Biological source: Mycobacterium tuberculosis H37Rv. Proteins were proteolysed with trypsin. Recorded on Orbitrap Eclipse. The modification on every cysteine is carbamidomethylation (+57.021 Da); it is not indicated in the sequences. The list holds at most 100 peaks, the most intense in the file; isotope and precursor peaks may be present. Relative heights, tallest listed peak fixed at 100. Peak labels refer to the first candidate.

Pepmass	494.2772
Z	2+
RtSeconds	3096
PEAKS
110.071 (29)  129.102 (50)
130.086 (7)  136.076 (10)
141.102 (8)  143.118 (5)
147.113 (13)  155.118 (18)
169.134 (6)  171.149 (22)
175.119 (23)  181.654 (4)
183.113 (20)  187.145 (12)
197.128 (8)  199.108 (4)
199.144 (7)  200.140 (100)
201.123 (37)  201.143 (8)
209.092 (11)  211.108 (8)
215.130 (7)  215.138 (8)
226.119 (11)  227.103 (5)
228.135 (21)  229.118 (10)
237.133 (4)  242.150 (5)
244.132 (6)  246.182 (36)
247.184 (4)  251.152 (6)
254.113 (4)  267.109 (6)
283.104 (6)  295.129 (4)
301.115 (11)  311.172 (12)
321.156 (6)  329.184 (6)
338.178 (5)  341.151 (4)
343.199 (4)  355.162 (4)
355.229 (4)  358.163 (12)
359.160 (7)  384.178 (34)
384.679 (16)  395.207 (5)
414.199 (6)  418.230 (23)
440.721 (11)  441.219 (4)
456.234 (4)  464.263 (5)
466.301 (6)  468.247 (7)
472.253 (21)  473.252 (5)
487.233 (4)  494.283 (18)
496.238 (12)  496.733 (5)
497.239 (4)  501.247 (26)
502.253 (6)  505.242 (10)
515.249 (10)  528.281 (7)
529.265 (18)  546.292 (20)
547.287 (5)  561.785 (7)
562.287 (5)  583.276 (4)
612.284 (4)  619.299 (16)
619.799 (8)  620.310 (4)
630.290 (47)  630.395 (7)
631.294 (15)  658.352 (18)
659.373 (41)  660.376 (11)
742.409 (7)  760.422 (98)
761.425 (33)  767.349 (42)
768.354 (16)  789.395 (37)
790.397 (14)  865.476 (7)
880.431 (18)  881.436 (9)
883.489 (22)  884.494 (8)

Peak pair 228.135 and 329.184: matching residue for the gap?
It works out to 101.049, which fits threonine (T) (residue mass 101.048).

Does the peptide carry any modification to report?
No, none to report.

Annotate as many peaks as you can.
129.102 y1-H2O, 130.086 y1-NH3, 147.113 y1, 200.140 a2, 201.143 a2 iso1, 211.108 b2-NH3, 228.135 b2, 246.182 y2, 247.184 y2 iso1, 301.115 int(QGD), 311.172 b3-H2O, 329.184 b3, 343.199 y3-H2O, 414.199 int(LQGD), 418.230 y4, 528.281 y5-H2O, 529.265 y5-NH3, 546.292 y5, 659.373 y6, 660.376 y6 iso1, 742.409 y7-H2O, 760.422 y7, 761.425 y7 iso1

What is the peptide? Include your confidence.
1) NLTLQGDVK, very high